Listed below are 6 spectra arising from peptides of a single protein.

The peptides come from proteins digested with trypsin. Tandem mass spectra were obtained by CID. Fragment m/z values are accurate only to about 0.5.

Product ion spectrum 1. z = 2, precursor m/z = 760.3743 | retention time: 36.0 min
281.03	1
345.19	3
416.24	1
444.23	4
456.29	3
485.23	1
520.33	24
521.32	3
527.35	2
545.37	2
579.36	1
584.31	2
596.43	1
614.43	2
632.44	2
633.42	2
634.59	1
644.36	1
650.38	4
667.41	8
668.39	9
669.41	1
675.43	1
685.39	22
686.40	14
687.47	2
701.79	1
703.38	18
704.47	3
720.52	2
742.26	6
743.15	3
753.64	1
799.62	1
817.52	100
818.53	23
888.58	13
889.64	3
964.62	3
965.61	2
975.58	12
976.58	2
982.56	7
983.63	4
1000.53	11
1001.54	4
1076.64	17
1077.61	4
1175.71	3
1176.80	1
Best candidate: TNEVTSAPSLPM(ox)TR
Assignment confidence: almost certain, 99%
Assigned peaks: b3 at 345.19 | b4 at 444.23 | y4 at 520.33 | y4 M+1 at 521.32 | b5-H2O at 527.35 | b5 at 545.37 | b6-H2O at 614.43 | b6 at 632.44 | y5 at 633.42 | y5 M+1 at 634.59 | b7-H2O at 685.39 | b7 at 703.38 | b7 M+1 at 704.47 | y6 at 720.52 | y7 at 817.52 | y7 M+1 at 818.53 | y8 at 888.58 | y8 M+1 at 889.64 | y9 at 975.58 | y9 M+1 at 976.58 | b10-H2O at 982.56 | b10 at 1000.53 | b10 M+1 at 1001.54 | y10 at 1076.64 | y10 M+1 at 1077.61 | y11 at 1175.71 | y11 M+1 at 1176.80

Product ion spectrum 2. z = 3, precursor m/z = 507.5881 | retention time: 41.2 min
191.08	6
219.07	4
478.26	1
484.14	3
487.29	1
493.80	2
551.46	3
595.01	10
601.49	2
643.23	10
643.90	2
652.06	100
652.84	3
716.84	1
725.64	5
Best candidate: AFNSDADRPWITK
Assignment confidence: almost certain, 99%
Assigned peaks: a2 at 191.08 | b2 at 219.07 | y12+++ at 484.14 | y9++ at 551.46 | y10++ at 595.01 | y11-H2O++ or y11-NH3++ at 643.23 | y11++ at 652.06 | y12++ at 725.64

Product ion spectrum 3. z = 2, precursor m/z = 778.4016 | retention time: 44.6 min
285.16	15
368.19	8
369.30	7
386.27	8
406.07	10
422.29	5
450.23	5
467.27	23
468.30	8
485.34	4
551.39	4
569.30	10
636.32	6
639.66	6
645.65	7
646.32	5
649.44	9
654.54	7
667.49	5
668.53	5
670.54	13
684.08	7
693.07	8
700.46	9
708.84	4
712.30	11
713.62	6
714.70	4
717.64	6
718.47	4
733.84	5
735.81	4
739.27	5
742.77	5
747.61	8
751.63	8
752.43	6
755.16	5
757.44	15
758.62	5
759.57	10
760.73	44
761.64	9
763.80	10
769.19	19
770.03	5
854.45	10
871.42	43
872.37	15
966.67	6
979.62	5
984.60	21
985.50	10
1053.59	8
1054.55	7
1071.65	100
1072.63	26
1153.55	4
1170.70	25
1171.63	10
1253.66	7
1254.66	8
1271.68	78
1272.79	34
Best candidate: NGITVSLNSTYTGTK
Assignment confidence: almost certain, 99%
Assigned peaks: b3 at 285.16 | b4-H2O at 368.19 | b4 at 386.27 | b5-H2O at 467.27 | b5 at 485.34 | y5-H2O at 551.39 | y5 at 569.30 | b7-H2O at 667.49 | b7-NH3 at 668.53 | y6 at 670.54 | y13++ at 693.07 | y7 at 757.44 | y7 M+1 at 758.62 | parent-H2O++ at 769.19 | y8-NH3 at 854.45 | y8 at 871.42 | y8 M+1 at 872.37 | y9-H2O at 966.67 | y9 at 984.60 | y9 M+1 at 985.50 | y10-H2O at 1053.59 | y10 at 1071.65 | y10 M+1 at 1072.63 | y11-NH3 at 1153.55 | y11 at 1170.70 | y11 M+1 at 1171.63 | y12-H2O at 1253.66 | y12-NH3 at 1254.66 | y12 at 1271.68 | y12 M+1 at 1272.79

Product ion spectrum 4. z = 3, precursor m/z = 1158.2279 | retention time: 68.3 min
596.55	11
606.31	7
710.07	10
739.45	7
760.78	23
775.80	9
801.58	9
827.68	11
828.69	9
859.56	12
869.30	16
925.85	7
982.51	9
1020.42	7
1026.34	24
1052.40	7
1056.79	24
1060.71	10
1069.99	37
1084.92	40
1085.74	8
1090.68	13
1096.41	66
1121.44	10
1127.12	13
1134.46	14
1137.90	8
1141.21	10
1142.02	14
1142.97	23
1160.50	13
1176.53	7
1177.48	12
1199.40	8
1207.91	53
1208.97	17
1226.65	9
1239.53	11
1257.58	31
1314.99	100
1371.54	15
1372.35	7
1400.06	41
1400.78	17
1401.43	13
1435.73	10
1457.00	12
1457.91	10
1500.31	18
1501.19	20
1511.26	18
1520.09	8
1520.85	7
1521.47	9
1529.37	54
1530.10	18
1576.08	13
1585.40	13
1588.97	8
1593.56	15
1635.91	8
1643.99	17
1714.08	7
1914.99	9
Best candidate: SVTEGSNGIDVIYSSLDTDTNITSTQTAVDGRR
Assignment confidence: almost certain, 99%
Assigned peaks: y11++ at 596.55 | y13++ at 710.07 | y16-H2O++ at 859.56 | b17++ at 869.30 | y17++ at 925.85 | y18++ at 982.51 | y19++ at 1026.34 | y20-H2O++ at 1060.71 | y20++ at 1069.99 | b21++ at 1084.92 | y10 at 1090.68 | y31+++ at 1096.41 | b22++ or y21-H2O++ at 1142.02 | y22++ at 1207.91 | b24-H2O++ at 1226.65 | y23++ at 1257.58 | y24++ at 1314.99 | y25++ at 1371.54 | y26++ at 1400.06 | b27++ or y13-H2O at 1400.78 | y27++ at 1457.00 | y28++ at 1500.31 | y30++ at 1593.56 | y31++ at 1643.99

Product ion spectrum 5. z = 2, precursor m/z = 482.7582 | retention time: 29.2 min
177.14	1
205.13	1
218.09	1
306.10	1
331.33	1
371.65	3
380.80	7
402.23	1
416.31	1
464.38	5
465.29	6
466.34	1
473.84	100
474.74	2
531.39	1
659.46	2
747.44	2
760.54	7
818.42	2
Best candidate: GFTQEAIAK
Assignment confidence: almost certain, 99%
Assigned peaks: a2 at 177.14 | b2 at 205.13 | y7++ at 380.80 | parent-H2O++ at 473.84 | y6 at 659.46 | b7 at 747.44 | y7 at 760.54 | b8 at 818.42

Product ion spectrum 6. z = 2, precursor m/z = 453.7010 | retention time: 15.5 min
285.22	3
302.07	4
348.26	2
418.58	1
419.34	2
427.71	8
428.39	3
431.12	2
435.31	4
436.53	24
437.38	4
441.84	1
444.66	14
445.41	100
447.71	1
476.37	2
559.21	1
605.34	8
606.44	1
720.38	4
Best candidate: WDEQSNK
Assignment confidence: almost certain, 99%
Assigned peaks: b2-NH3 at 285.22 | b2 at 302.07 | y3 at 348.26 | parent-H2O++ at 444.66 | y5 at 605.34 | y5 M+1 at 606.44 | y6 at 720.38

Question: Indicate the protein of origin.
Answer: Listeria/Bacterioides repeat-containing protein (SAMN02745229_03511, A0A1M6DFM6, Butyrivibrio fibrisolvens).